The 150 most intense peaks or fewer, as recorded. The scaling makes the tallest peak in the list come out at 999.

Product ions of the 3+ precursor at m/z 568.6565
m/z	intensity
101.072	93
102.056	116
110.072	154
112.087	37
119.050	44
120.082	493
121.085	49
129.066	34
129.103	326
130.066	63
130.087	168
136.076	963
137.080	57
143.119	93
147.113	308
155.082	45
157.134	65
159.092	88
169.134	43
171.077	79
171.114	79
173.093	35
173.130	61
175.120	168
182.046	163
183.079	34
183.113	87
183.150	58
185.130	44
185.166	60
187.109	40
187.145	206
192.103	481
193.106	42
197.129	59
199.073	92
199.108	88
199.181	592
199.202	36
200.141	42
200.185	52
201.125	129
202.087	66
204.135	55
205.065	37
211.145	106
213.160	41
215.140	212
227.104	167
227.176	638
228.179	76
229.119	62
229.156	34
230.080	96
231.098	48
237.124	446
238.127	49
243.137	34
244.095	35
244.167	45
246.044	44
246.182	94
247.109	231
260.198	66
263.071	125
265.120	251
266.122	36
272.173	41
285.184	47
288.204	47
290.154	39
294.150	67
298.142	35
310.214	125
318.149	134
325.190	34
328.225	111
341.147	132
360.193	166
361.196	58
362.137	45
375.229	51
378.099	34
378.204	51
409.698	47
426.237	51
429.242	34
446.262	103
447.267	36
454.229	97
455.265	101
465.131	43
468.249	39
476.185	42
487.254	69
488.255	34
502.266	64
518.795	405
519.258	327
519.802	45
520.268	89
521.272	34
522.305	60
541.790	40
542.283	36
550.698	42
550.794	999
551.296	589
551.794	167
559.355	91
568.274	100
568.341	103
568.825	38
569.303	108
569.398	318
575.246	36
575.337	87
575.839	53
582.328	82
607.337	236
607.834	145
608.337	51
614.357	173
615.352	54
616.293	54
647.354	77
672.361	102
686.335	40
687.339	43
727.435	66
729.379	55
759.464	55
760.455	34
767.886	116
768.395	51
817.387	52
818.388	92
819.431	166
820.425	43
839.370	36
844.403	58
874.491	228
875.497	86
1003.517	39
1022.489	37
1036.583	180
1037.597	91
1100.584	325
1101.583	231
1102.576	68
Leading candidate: YTIIIPENLKPQM(ox)K, 99%
Modified residues: oxidation on M13; Formula: C78H130N18O22S; Error: +8.7 ppm; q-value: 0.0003; Source protein: Cytoplasmic aconitate hydratase (ACO1, P21399); Position in protein: 835-848; Species: Homo sapiens; Measured neutral mass: 1702.948 Da; Order taken from the database: Y1-T2, N8-L9, P11-Q12
Peak annotations:
- y1, 147.11
- y2, 294.15
- y4, 519.26
- y5, 647.35
- y7, 874.49
- y8^2, 502.27
- y9, 1100.58
- y9^2, 550.79
- y10^2, 607.34
- b2, 265.12
- b3, 378.20
- y1-H2O, 129.10
- y1-NH3, 130.09
- y4-CH4SO, 455.27
- y9-CH4SO, 1036.58
- y9-CH4SO^2, 518.80
- y9-H2O^2, 541.79
- y9-NH3^2, 542.28
- y10-CH4SO^2, 575.34
- b2-H2O, 247.11
- b3-H2O, 360.19
- a2, 237.12
- int TII-H2O, 310.21
- int TII, 328.23
- int PEN, 341.15
- int IPEN, 454.23
- int PENLK, 582.33
- immonium Q, 101.07
- immonium E, 102.06
- immonium Y, 136.08
- immonium Y M+1, 137.08
- a2 M+1, 238.13
- b2 M+1, 266.12
- b3-H2O M+1, 361.20
- y9^2 M+1, 551.30
- y9^2 M+2, 551.79
- y10-CH4SO^2 M+1, 575.84
- y10^2 M+1, 607.83
- y10^2 M+2, 608.34
- y7 M+1, 875.50
- y9 M+1, 1101.58

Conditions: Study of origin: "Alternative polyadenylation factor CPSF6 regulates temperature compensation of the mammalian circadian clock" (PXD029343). The sample material stems from Homo sapiens. Experimental condition: strain: U-2 OS; material: cells. Cleavage enzyme: trypsin. Spectra from Q Exactive HF, fragmentation method HCD.